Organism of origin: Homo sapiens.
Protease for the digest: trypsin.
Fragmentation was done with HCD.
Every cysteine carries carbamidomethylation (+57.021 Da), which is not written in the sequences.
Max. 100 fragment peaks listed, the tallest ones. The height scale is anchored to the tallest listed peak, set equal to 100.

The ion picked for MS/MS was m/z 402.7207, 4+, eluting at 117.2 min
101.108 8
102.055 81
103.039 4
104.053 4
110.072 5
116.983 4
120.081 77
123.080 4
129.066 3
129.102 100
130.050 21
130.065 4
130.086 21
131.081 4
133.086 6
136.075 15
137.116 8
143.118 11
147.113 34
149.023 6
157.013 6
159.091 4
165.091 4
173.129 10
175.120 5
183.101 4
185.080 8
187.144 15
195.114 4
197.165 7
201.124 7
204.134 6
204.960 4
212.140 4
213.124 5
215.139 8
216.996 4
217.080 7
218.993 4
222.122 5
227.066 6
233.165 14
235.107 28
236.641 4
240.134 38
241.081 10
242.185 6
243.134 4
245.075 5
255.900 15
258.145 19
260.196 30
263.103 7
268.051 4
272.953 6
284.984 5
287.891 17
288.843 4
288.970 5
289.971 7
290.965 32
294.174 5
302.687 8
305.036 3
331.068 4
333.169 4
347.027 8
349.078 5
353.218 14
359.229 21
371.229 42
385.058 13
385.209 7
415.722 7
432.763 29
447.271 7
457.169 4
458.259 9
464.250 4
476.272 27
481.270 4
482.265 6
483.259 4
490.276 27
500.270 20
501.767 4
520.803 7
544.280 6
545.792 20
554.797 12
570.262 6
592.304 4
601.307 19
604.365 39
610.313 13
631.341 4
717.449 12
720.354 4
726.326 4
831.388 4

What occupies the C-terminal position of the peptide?
Lysine (K)

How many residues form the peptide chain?
It has 13 residues.

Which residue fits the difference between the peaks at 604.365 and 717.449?
Peak-to-peak difference 113.084; matches leucine or isoleucine (L/I), residue mass 113.084.

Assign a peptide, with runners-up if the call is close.
KELEEDFIKSELK
Assignment confidence: confident, 99%
Other contenders: -

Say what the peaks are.
y1-18 (129.102) | immonium E (102.055) | immonium F (120.081) | b3 (371.229) | y5 (604.365) | b2-18 (240.134) | y1 (147.113) | y2 (260.196) | y7^2 (432.763) | int DF-28 (235.107) | y8^2 (490.276) | y4 (476.272) | y1-17 (130.086) | y6^2 (359.229) | y9-18^2 (545.792) | b4 (500.270) | b10-18^2 (601.307) | b2 (258.145) | b3-18 (353.218) | b10^2 (610.313) | y9^2 (554.797) | y6 (717.449) | y4-18 (458.259) | y5^2 (302.687) | int EL-28 (215.139) | a1 (101.108) | int DF (263.103) | int SE (217.080) | b4-18 (482.265) | y2-18 (242.185) | int ED-18 (227.066) | int ED (245.075) | y5-17^2 (294.174) | y8-18^2 (481.270) | b6-18 (726.326) | int EL (243.134) | y7^3 (288.843)